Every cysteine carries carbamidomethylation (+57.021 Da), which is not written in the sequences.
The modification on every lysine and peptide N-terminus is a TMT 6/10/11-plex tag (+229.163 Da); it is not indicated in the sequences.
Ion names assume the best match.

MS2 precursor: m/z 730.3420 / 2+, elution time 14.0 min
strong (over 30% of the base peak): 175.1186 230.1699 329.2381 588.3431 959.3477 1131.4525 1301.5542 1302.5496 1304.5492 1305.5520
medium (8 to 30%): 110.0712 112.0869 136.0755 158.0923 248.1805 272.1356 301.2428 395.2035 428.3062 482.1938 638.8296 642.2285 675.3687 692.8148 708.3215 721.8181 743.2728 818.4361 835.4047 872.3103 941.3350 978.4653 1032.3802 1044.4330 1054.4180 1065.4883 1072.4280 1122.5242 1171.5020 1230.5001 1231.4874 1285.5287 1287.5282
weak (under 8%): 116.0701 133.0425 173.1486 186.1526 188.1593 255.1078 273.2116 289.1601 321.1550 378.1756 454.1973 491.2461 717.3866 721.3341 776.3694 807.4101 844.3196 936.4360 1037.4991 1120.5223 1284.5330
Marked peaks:
175.12	y1
395.20	y3
1032.38	y8
1131.45	y9
329.24	b1
428.31	b2
675.37	b4
835.40	b5
1065.49	b7
158.09	y1-NH3
321.16	y2-NH3
378.18	y3-NH3
301.24	a1
1037.50	a7
721.33	p-H2O^2+
112.09	immonium R-NH3
133.04	immonium C(cam)
136.08	immonium Y
230.17	tag ion
Putative peptide: VVCSCTEGYR (confidence 90%)
PTMs: only the fixed ones
Bond coverage: 6 of 9
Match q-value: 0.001
Measured neutral mass: 1458.669 Da

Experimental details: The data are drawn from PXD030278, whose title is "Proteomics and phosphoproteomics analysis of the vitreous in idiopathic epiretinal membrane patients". The biological material was derived from Homo sapiens. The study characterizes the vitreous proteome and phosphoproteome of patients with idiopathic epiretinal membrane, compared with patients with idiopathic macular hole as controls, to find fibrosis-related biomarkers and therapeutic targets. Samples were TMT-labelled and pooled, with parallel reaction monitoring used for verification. Digested with trypsin. Instrument = Orbitrap Exploris 480; fragmentation = HCD.